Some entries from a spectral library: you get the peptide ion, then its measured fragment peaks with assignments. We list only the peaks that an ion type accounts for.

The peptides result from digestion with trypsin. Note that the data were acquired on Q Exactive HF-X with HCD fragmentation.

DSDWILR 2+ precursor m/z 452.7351
```text
- 159.0936;0.802 imm. W
- 175.0736;0.829 a2+
- 175.1216;0.646 y1+
- 185.0579;0.401 b2-H2O+
- 203.0686;0.358 b2+
- 288.2065;0.514 y2+
- 300.0862;0.251 b3-H2O+
- 401.2911;0.904 y3+
- 587.3734;1.000 y4+
- 702.4017;0.838 y5+
```
Assignment confidence: 0.99

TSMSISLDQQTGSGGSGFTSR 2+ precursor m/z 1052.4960
```text
- 104.0548;0.239 imm. M
- 173.1307;0.085 internal SI-CO
- 175.1212;0.189 y1+
- 189.0893;0.155 b2+
- 201.1259;0.085 internal SI
- 219.0825;0.088 internal SM
- 244.0964;0.080 internal DQ
- 262.1543;0.229 y2+
- 302.1213;0.184 b3-H2O+
- 320.1320;0.092 b3+
- 363.2030;0.332 y3+
- 389.1543;0.759 b4-H2O+
- 407.1640;0.393 b4+
- 419.2002;0.068 internal SMSI
- 492.2591;0.143 y4-H2O+
- 502.2383;0.394 b5-H2O+
- 510.2730;0.083 y4+
- 520.2515;0.146 b5+
- 567.2967;0.275 y5+
- 589.2712;0.163 b6-H2O+
- 607.2856;0.141 b6+
- 654.3303;0.163 y6+
- 702.3556;0.070 b7-H2O+
- 711.3510;0.227 y7+
- 768.3733;0.523 y8+
- 817.3856;0.069 b8-H2O+
- 835.4041;0.102 b8+
- 855.4067;0.310 y9+
- 912.4289;0.858 y10+
- 995.4614;0.074 y11-H2O+
- 1013.4786;1.000 y11+
- 1043.9911;0.080 precursor-NH3++
- 1091.5199;0.095 b10+
- 1124.5073;0.103 y12-NH3+
- 1141.5353;0.529 y12+
- 1252.5723;0.189 y13-NH3+
- 1269.5990;0.497 y13+
- 1367.6095;0.103 y14-NH3+
- 1384.6262;0.845 y14+
- 1497.7095;0.382 y15+
- 1567.7170;0.122 y16-NH3+
- 1584.7450;0.982 y16+
- 1697.8452;0.104 y17+
```
Assignment confidence: 0.99

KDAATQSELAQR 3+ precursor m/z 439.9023
```text
- 101.0725;0.600 imm. Q
- 102.0565;0.315 imm. E
- 175.1208;0.455 y1+
- 226.1207;0.195 b2-H2O+
- 235.1257;0.138 b5-H2O++
- 258.1093;0.131 internal DAA
- 303.1814;0.243 y2+
- 315.1695;0.159 b3+
- 374.2187;1.000 y3+
- 386.2057;0.225 b4+
- 469.2458;0.228 b5-H2O+
- 487.3080;0.931 y4+
- 616.3371;0.194 y5+
- 703.3792;0.598 y6+
- 831.3795;0.133 b8+
```
Assignment confidence: 0.99

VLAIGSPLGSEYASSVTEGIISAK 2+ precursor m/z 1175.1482
```text
- 129.1039;0.237 y1-H2O+
- 147.1147;0.210 y1+
- 185.1673;0.177 a2+
- 213.1623;0.476 b2+
- 242.1534;0.180 internal AIG
- 284.2003;1.000 b3+
- 305.1858;0.446 y3+
- 418.2708;0.337 y4+
- 523.3312;0.232 b6-H2O+
- 588.3787;0.216 y6+
- 700.3990;0.225 y7-NH3+
- 818.4723;0.353 y8+
- 904.9791;0.675 y18++
- 1091.6102;0.356 y11+
- 1162.6440;0.302 y12+
- 1166.6221;0.285 precursor-NH3++
- 1325.7211;0.263 y13+
- 1454.7498;0.231 y14+
- 1598.8053;0.362 y16+
- 1808.9592;0.437 y18+
```
Assignment confidence: 0.99

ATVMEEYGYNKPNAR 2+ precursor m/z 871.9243
```text
- 104.0545;0.034 imm. M
- 136.0773;0.033 imm. Y
- 145.0990;0.059 a2+
- 155.0835;0.064 b2-H2O+
- 173.0943;0.173 b2+
- 175.1213;0.135 y1+
- 203.1237;0.055 internal VM-CO
- 231.1194;0.065 internal VM
- 246.1595;0.045 y2+
- 254.1530;0.802 b3-H2O+
- 259.0962;0.034 internal EE
- 261.0936;0.152 internal ME
- 272.1637;0.313 b3+
- 360.1629;0.065 internal VME
- 360.2045;0.036 y3+
- 375.2112;0.047 a4+
- 390.1377;0.145 internal MEE
- 403.2058;0.133 b4+
- 457.2575;1.000 y4+
- 489.2094;0.049 internal VMEE
- 514.2416;0.098 b5-H2O+
- 532.2510;0.109 b5+
- 541.7789;0.155 y9++
- 585.3561;0.208 y5+
- 597.2954;0.038 y10-H2O++
- 606.3010;0.130 y10++
- 643.2808;0.135 b6-H2O+
- 661.2928;0.133 b6+
- 661.8175;0.047 y11-H2O++
- 662.3118;0.050 y11-NH3++
- 670.8246;0.154 y11++
- 682.3694;0.034 y6-NH3+
- 699.3986;0.288 y6+
- 727.8327;0.048 y12-NH3++
- 736.3455;0.480 y12++
- 785.8796;0.275 y13++
- 806.3459;0.048 b7-H2O+
- 836.4016;0.110 y14++
- 862.4661;0.217 y7+
- 862.9175;0.141 precursor-H2O++
- 863.4133;0.255 precursor-NH3++
- 881.3788;0.040 b8+
- 902.4597;0.056 y8-NH3+
- 919.4860;0.865 y8+
- 1065.5255;0.056 y9-NH3+
- 1082.5504;0.661 y9+
- 1194.5671;0.060 y10-NH3+
- 1211.5946;0.470 y10+
- 1322.6353;0.039 y11-H2O+
- 1323.6091;0.040 y11-NH3+
- 1340.6387;0.445 y11+
- 1471.6816;0.292 y12+
- 1570.7460;0.049 y13+
```
Assignment confidence: 0.99

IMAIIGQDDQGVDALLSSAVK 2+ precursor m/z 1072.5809
```text
- 129.1035;0.018 y1-H2O+
- 130.0877;0.017 y1-NH3+
- 147.1141;0.048 y1+
- 157.1355;0.058 internal AI-CO
- 185.1310;0.054 internal AI
- 199.1830;0.030 internal II-CO
- 203.0876;0.034 internal MA
- 217.1396;0.126 a2+
- 227.1784;0.043 internal II
- 245.1349;0.328 b2+
- 246.1835;0.041 y2+
- 298.2166;0.088 internal AII
- 299.1754;0.031 internal IGQ
- 301.1184;0.017 internal GQD
- 316.1727;1.000 b3+
- 317.2221;0.047 y3+
- 355.2379;0.024 internal AIIG
- 401.2630;0.343 a4+
- 404.2549;0.081 y4+
- 414.2011;0.028 internal IGQD
- 429.2582;0.655 b4+
- 491.2884;0.232 y5+
- 514.3495;0.054 a5+
- 542.3445;0.087 b5+
- 599.3650;0.018 b6+
- 604.3743;0.173 y6+
- 717.4609;0.084 y7+
- 727.4296;0.024 b7+
- 788.4962;0.134 y8+
- 793.3988;0.025 y16-NH3++
- 801.9114;0.031 y16++
- 849.9465;0.033 y17-NH3++
- 858.4532;0.095 y17++
- 903.5250;0.159 y9+
- 914.9968;0.027 y18++
- 1002.5949;0.049 y10+
- 1059.6190;0.191 y11+
- 1170.6523;0.047 y12-NH3+
- 1187.6776;0.080 y12+
- 1302.7091;0.112 y13+
- 1417.7307;0.170 y14+
- 1528.7639;0.042 y15-NH3+
- 1545.7958;0.074 y15+
- 1584.7920;0.022 y16-H2O+
- 1585.7777;0.036 y16-NH3+
- 1602.8165;0.507 y16+
- 1715.9070;0.174 y17+
```
Assignment confidence: 0.99